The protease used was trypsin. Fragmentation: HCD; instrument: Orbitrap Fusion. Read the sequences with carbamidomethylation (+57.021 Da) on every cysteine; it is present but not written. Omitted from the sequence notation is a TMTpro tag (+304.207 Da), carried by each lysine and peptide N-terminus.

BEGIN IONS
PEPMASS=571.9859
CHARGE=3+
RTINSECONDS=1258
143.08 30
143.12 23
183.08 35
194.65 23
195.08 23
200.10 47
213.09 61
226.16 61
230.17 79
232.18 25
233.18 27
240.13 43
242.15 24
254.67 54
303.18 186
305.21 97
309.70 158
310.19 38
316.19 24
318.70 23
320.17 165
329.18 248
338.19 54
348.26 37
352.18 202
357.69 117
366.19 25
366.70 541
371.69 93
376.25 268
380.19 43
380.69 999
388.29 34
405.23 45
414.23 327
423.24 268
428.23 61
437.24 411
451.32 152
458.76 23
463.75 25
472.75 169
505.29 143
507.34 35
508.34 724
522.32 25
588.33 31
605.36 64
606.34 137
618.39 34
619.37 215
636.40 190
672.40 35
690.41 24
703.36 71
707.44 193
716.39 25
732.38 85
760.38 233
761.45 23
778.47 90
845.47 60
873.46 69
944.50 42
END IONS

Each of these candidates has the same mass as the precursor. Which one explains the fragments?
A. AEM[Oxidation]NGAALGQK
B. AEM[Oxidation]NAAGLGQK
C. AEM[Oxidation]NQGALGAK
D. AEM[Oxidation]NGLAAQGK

Answer: D
Match counts for b and y ions: 6 for A, 6 for B, 4 for C and 10 for D.

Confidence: very strong
Peak annotations:
m/z 451.32: y1
m/z 226.16: y1++
m/z 508.34: y2
m/z 254.67: y2++
m/z 636.40: y3
m/z 318.70: y3++
m/z 707.44: y4
m/z 778.47: y5
m/z 376.25: b1
m/z 505.29: b2
m/z 618.39: y3-H2O
m/z 619.37: y3-NH3
m/z 310.19: y3-NH3++
m/z 690.41: y4-NH3
m/z 761.45: y5-NH3
m/z 588.33: b3-CH4SO
m/z 348.26: a1
m/z 242.15: GLA internal
m/z 305.21: tag ion